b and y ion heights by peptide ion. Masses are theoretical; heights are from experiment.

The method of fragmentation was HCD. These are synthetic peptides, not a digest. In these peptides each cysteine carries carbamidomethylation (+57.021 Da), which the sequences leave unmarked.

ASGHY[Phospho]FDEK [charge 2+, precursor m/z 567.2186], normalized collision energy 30
147.113	529 = y1
159.076	230 = b2
216.098	20 = b3
276.155	919 = y2
353.157	180 = b4
391.182	70 = y3
459.673	410 = y6^2
488.184	649 = y7^2
531.700	659 = y8^2
538.251	130 = y4
596.186	210 = b5
743.255	120 = b6
781.280	410 = y5
858.282	999 = b7
918.339	50 = y6
975.361	250 = y7
987.324	260 = b8
1062.393	30 = y8

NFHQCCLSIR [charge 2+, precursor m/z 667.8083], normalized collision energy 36
175.119	230 = y1
262.119	20 = b2
288.203	50 = y2
375.235	120 = y3
399.178	170 = b3
468.723	10 = y7^2
488.319	80 = y4
527.236	40 = b4
537.253	450 = y8^2
610.787	30 = y9^2
648.350	160 = y5
687.267	20 = b5
808.380	669 = y6
847.297	20 = b6
936.439	999 = y7
1073.498	320 = y8

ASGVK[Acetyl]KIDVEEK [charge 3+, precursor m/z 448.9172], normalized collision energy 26
147.113	130 = y1
159.076	190 = b2
276.155	120 = y2
405.198	20 = y3
430.740	20 = y7^2
504.266	90 = y4
515.793	430 = y8^2
565.327	130 = y9^2
593.838	999 = y10^2
619.293	140 = y5
637.354	679 = y11^2
732.377	100 = y6
860.472	120 = y7
1030.578	20 = y8

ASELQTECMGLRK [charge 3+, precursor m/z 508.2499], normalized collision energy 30
147.113	360 = y1
159.076	372 = b2
237.163	35 = y4^2
288.119	163 = b3
303.214	58 = y2
382.699	139 = y6^2
401.203	46 = b4
447.220	151 = y7^2
473.319	349 = y4
497.744	674 = y8^2
561.773	534 = y9^2
604.360	232 = y5
618.315	999 = y10^2
682.837	593 = y11^2
726.353	616 = y12^2
764.391	488 = y6
893.433	325 = y7
994.481	743 = y8
1122.539	151 = y9

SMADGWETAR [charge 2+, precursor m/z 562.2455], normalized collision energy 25
175.119	20 = y1
219.080	430 = b2
246.156	30 = y2
290.117	120 = b3
347.204	80 = y3
405.144	70 = b4
453.209	60 = y8^2
462.165	20 = b5
476.246	220 = y4
518.729	50 = y9^2
648.245	20 = b6
662.326	110 = y5
719.347	320 = y6
834.374	410 = y7
905.411	999 = y8

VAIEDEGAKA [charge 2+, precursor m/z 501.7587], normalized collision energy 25
171.113	829 = b2
218.150	80 = y2
284.197	150 = b3
289.187	10 = y3
346.208	70 = y4
413.239	60 = b4
416.706	729 = y8^2
452.225	60 = y9^2
457.235	40 = b9^2
475.251	90 = y5
528.266	20 = b5
590.278	280 = y6
719.321	649 = y7
785.368	40 = b8
832.405	999 = y8
903.442	410 = y9